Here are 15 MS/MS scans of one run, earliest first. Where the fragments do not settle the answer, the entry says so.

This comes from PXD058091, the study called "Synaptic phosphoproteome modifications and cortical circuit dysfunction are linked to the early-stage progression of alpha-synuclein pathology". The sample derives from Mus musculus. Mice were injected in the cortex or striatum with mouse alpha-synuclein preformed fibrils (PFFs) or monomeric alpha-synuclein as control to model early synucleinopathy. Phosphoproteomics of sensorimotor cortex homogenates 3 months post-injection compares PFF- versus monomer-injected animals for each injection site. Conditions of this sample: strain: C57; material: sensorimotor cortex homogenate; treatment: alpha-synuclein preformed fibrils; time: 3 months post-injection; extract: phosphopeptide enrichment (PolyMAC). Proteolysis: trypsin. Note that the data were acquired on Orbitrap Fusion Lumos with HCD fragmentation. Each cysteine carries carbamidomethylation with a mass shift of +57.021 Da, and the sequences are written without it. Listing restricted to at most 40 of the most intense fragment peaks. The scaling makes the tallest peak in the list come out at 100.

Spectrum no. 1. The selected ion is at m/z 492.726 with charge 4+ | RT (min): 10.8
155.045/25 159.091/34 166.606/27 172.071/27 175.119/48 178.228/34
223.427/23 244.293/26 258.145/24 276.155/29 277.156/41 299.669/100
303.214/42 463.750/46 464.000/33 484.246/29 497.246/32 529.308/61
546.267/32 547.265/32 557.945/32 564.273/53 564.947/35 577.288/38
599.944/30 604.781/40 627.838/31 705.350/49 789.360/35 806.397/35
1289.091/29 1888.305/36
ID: no confident match

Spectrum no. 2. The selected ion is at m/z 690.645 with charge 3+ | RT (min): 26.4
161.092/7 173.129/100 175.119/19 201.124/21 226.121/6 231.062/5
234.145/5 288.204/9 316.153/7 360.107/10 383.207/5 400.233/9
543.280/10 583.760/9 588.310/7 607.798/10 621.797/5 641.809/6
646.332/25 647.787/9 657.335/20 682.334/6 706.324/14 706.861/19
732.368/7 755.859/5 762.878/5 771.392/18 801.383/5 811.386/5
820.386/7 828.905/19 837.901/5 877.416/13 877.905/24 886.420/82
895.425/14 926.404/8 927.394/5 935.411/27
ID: SIDDEVVEQRS(ph)GSSTPQR
ID confidence: very likely, 90%
Alternatives: SIDDEVVEQRSGS(ph)STPQR [long shot, 5%]
Calculated monoisotopic mass: 2068.9063 Da
Cleavages seen: 9 of 17
Fragment matches (best match): 173.129 -> a2+ | 886.420 -> y16-H3PO4++ | 935.411 -> y16++ | 877.905 -> y15++ | 201.124 -> b2+ | 657.335 -> y6-H2O+ | 175.119 -> y1+ | 706.861 -> y13-H3PO4++ | 828.905 -> y15-H3PO4++ | 771.392 -> y14-H3PO4++ | 706.324 -> y12++ | 543.280 -> y10-H3PO4++ | 607.798 -> y11-H3PO4++ | 360.107 -> int. DDE | 400.233 -> y3+ | 647.787 -> y11-H2O++ | 583.760 -> y10-NH3++ | 926.404 -> y16-H2O++ | 732.368 -> y7+ | 820.386 -> y14++ | 316.153 -> b3+ | 588.310 -> y5+ | 226.121 -> int. PQ | 755.859 -> y13++ | 801.383 -> y8-H3PO4+ | 231.062 -> int. DD | 811.386 -> y14-H2O++ | 383.207 -> y3-NH3+

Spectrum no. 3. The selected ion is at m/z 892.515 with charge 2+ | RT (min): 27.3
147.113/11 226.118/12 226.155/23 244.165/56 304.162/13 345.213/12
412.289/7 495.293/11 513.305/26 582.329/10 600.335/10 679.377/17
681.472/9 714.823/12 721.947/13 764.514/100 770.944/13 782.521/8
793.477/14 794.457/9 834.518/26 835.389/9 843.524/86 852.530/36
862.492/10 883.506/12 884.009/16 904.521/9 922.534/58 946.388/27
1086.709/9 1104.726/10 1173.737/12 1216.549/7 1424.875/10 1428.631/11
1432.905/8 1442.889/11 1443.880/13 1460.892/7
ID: no confident match

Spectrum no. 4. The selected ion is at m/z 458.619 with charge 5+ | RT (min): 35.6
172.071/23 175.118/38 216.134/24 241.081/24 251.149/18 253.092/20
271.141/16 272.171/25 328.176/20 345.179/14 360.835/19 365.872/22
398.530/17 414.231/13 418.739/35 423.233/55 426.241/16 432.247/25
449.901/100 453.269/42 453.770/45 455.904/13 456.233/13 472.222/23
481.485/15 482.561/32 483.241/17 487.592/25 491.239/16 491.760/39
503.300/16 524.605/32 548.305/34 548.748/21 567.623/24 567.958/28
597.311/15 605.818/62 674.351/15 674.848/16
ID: unidentified

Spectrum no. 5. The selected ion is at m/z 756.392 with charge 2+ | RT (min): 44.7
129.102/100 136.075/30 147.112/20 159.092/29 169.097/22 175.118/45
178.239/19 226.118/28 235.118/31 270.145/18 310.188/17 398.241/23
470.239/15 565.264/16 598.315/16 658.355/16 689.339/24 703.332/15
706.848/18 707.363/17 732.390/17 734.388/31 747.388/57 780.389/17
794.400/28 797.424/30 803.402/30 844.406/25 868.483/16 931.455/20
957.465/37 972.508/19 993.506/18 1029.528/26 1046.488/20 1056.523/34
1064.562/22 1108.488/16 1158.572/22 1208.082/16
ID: (ac)-SGLRVYSTSVTGSR
ID confidence: likely, 80%
Fragment matches: 747.388 -> prec-H2O++ | 175.118 -> y1+ | 957.465 -> y9+ | 1056.523 -> y10+ | 136.075 -> Imm-Y | 794.400 -> y8+ | 993.506 -> b9+ | 707.363 -> y7+ | 598.315 -> y11-NH3++ | 470.239 -> y9-H2O++

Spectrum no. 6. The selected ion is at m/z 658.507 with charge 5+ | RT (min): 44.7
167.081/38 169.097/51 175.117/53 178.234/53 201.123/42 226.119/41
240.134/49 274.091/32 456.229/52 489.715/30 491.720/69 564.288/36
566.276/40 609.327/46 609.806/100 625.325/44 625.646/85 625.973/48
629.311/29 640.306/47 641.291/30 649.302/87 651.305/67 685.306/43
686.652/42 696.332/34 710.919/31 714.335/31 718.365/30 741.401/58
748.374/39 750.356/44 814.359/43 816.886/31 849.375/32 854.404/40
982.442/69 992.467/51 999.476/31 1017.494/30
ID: not identified

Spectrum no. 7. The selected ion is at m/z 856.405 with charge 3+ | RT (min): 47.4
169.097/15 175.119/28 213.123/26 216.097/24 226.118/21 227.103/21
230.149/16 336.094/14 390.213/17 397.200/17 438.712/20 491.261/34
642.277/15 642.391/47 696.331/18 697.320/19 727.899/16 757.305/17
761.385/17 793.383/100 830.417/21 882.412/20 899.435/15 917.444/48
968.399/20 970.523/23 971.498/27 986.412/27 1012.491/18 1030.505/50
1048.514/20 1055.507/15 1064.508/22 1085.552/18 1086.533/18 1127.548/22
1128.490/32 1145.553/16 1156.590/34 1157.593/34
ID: none found

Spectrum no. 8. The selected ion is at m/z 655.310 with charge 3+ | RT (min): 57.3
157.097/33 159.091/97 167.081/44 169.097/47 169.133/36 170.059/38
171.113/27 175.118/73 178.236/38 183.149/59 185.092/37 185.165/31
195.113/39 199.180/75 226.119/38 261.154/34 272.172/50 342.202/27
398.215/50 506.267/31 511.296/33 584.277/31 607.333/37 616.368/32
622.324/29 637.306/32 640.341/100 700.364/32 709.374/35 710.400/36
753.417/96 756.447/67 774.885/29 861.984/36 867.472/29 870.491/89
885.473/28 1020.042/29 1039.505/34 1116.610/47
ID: WQNKS(ph)MENLIELHNK
ID confidence: very likely, 85%
Calculated monoisotopic mass: 1962.9023 Da
Cleavages seen: 5 of 14
Fragment matches: 640.341 -> y5+ | 159.091 -> Imm-W | 753.417 -> y6+ | 398.215 -> y3+ | 261.154 -> y2+ | 511.296 -> y4+ | 622.324 -> y5-H2O+

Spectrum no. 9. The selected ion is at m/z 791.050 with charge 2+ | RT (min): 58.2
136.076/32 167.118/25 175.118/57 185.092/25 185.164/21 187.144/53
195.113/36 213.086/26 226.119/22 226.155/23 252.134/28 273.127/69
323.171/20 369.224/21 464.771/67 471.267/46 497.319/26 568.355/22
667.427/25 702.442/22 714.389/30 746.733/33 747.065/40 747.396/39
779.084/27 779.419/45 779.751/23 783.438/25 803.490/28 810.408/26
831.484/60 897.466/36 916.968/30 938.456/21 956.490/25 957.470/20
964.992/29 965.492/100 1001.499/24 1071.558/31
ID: no reliable match

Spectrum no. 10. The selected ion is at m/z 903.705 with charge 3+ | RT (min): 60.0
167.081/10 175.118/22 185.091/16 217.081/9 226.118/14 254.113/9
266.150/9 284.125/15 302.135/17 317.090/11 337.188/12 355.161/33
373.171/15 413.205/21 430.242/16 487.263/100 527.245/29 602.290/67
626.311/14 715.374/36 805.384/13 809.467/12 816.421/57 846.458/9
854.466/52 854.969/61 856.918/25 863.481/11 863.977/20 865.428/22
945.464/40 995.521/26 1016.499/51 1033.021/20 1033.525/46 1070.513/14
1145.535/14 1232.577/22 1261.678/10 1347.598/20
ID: SSCSEYS(ph)PSPSLDSEAETLDGGPTR
ID confidence: long shot, 35%
Alternatives: SSCSEYSPS(ph)PSLDSEAETLDGGPTR [long shot, 20%]; SSCS(ph)EYSPSPSLDSEAETLDGGPTR [long shot, 10%]; S(ph)SCSEYSPSPSLDSEAETLDGGPTR [long shot, 10%]
Fragment matches (best match): 487.263 -> y5+ | 602.290 -> y6+ | 816.421 -> y8+ | 1016.499 -> y10+ | 945.464 -> y9+ | 715.374 -> y7+ | 1232.577 -> y12+ | 175.118 -> y1+ | 413.205 -> int. PSLD | 1347.598 -> y13+ | 302.135 -> int. AET | 430.242 -> y4+ | 185.091 -> int. PS | 284.125 -> int. AET-H2O | 1145.535 -> y11+ | 317.090 -> b3-H2O+ | 167.081 -> int. PS-H2O | 217.081 -> int. SE

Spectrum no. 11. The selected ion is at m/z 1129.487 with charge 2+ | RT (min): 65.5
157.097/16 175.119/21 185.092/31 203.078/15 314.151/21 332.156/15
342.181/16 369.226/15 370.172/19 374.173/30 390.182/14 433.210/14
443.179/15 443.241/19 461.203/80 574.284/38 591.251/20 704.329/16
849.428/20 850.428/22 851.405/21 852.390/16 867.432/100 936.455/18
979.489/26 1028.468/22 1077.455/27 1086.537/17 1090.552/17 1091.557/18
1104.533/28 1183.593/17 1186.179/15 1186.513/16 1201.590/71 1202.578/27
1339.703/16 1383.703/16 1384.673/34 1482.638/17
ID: unknown

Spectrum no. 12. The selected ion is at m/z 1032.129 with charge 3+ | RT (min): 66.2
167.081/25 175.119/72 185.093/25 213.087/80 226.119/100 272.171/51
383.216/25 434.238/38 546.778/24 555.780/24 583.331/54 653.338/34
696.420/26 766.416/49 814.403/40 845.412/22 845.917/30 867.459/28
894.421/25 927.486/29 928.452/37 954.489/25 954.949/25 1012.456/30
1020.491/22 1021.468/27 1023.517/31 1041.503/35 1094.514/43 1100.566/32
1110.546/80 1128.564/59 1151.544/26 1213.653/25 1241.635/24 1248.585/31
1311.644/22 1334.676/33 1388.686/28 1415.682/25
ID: not identified

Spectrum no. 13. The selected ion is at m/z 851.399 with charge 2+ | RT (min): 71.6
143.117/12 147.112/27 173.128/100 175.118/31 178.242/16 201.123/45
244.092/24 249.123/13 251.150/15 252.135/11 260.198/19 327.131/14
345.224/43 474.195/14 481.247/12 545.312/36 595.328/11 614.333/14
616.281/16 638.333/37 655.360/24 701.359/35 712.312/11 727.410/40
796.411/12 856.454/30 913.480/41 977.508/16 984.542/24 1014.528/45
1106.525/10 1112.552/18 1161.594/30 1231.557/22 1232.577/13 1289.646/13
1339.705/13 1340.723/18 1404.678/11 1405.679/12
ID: VTNGAFTGEIS(ph)PGMIK
ID confidence: near certain, 99%
Calculated monoisotopic mass: 1700.7845 Da
Cleavages seen: 5 of 15
Fragment matches: 173.128 -> a2+ | 201.123 -> b2+ | 1014.528 -> y10-H3PO4+ | 913.480 -> y9-H3PO4+ | 727.410 -> y7-H3PO4+ | 545.312 -> y5+ | 856.454 -> y8-H3PO4+ | 1161.594 -> y11-H3PO4+ | 147.112 -> y1+ | 260.198 -> y2+ | 614.333 -> y6-H3PO4+ | 1289.646 -> y13-H3PO4+ | 249.123 -> int. FT | 712.312 -> y6+

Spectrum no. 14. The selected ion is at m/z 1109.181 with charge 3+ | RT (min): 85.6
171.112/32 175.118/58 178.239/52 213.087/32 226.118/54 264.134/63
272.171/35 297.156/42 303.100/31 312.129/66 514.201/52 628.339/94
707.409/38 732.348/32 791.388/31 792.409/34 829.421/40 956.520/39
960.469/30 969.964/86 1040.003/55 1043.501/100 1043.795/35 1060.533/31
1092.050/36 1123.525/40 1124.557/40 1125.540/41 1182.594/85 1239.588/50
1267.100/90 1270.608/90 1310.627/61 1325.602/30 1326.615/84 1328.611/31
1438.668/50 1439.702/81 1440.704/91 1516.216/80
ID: no reliable match

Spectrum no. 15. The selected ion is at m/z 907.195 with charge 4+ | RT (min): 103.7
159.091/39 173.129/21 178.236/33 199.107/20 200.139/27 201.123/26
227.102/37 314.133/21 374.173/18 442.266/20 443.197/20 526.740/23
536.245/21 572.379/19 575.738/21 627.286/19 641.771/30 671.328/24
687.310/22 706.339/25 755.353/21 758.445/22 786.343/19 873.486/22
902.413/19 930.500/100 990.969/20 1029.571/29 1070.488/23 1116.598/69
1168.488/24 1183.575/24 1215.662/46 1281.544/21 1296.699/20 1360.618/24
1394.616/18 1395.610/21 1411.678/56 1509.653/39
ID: TGS(ph)ESSRPNTALLDPSSPEFSAVVSVGDWLQAIK
ID confidence: long shot, 25%
Alternatives: TGSES(ph)SRPNTALLDPSSPEFSAVVSVGDWLQAIK [long shot, 20%]; T(ph)GSESSRPNTALLDPSSPEFSAVVSVGDWLQAIK [long shot, 20%]; TGSESS(ph)RPNTALLDPSSPEFSAVVSVGDWLQAIK [long shot, 20%]
Fragment matches (best match): 930.500 -> y8+ | 1116.598 -> y10+ | 1411.678 -> b14-H3PO4+ | 1215.662 -> y11+ | 159.091 -> Imm-W | 1509.653 -> b14+ | 227.102 -> int. PE | 1029.571 -> y9+ | 706.339 -> b14-H3PO4++ | 1183.575 -> b12-H3PO4+ | 1070.488 -> b11-H3PO4+ | 687.310 -> b7-H3PO4+ | 873.486 -> y7+ | 758.445 -> y6+ | 1281.544 -> b12+ | 1395.610 -> b13+ isotope | 314.133 -> int. SPE | 575.738 -> b11-H2O++ | 442.266 -> y4-NH3+ | 199.107 -> int. PE-CO | 572.379 -> y5+ | 1394.616 -> b13+